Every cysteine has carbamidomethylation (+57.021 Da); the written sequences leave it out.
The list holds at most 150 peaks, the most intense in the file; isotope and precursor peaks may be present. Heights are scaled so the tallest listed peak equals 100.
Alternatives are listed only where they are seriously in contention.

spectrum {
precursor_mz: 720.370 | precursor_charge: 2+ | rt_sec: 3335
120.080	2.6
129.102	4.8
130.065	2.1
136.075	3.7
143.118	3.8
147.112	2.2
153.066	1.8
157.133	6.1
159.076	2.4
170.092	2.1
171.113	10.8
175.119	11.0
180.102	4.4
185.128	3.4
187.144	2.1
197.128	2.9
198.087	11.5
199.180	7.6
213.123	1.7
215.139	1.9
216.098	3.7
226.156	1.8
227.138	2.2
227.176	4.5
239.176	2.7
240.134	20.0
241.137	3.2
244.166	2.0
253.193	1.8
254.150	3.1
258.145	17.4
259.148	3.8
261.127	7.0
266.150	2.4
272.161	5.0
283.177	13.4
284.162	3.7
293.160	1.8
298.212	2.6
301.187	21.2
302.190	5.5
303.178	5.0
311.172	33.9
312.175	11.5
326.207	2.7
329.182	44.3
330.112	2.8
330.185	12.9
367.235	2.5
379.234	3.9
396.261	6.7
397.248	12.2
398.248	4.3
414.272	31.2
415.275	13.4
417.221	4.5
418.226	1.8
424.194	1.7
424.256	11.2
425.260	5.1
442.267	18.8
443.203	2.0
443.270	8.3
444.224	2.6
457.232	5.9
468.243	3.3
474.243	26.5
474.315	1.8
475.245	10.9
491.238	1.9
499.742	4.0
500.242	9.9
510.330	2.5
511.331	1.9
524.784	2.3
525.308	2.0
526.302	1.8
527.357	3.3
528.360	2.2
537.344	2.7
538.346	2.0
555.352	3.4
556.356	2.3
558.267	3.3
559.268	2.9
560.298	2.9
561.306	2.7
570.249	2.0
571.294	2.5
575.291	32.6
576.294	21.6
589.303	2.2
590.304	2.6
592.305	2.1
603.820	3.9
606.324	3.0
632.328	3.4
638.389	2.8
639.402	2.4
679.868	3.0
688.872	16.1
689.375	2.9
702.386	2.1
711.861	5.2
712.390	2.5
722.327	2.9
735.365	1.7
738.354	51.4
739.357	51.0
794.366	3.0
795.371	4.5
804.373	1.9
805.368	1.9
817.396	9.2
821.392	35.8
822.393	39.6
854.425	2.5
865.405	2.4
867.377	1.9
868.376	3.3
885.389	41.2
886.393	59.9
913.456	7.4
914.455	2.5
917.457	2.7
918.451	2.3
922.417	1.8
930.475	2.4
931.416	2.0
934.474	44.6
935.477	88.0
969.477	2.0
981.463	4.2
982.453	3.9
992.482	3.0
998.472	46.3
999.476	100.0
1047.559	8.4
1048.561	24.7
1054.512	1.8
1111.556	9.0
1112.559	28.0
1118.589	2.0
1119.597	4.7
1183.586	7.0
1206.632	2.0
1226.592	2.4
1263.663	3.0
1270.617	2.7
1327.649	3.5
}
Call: LGSAILM[Oxidation]YTGNQR (very strong)
Chemical formula: C61H102N18O20S | Calculated mass: 1438.7238 Da | Explained intensity: 49% | Backbone bonds with an ion: 11 of 12 | Source protein: RNA helicase (KIW84_030752, A0A9D4XTH6)
Ion assignments:
immonium Y	136.075
a(2)	143.118
b(2)	171.113
y(1)	175.119
internal-GSA-H2O	198.087
internal-GSA	216.098
b(3)-H2O	240.134
b(3)-H2O isotope	241.137
internal-SAI-H2O	254.150
b(3)	258.145
b(3) isotope	259.148
internal-SAI	272.161
internal-AIL	298.212
a(4)	301.187
a(4) isotope	302.190
y(2)	303.178
b(4)-H2O	311.172
b(4)-H2O isotope	312.175
b(4)	329.182
b(4) isotope	330.185
a(5)	414.272
a(5) isotope	415.275
y(3)	417.221
y(3) isotope	418.226
internal-LM[Oxidation]Y	424.194
b(5)-H2O	424.256
b(5)-H2O isotope	425.260
b(5)	442.267
y(7) 2+	443.203
b(5) isotope	443.270
y(4)	474.243
y(4) isotope	475.245
y(8) 2+	499.742
a(6)	527.357
a(6) isotope	528.360
b(6)-H2O	537.344
b(6)	555.352
b(6) isotope	556.356
y(5)-NH3	558.267
y(5)	575.291
y(5) isotope	576.294
b(7)-CH4SO	638.389
b(7)	702.386
p-NH3 2+	711.861
y(6)	738.354
y(7)-CH4SO	821.392
y(7)-H2O	867.377
y(7)	885.389
y(8)-CH4SO	934.474
y(8)	998.472
y(9)-CH4SO	1047.559
y(9)	1111.556

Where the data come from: The sample is from Lathyrus oleraceus. Recorded for this sample: material: chloroplast membrane fraction; extract: sucrose gradient membrane fraction, in-gel tryptic digest. Cleavage enzyme: trypsin. Instrument: Orbitrap Eclipse.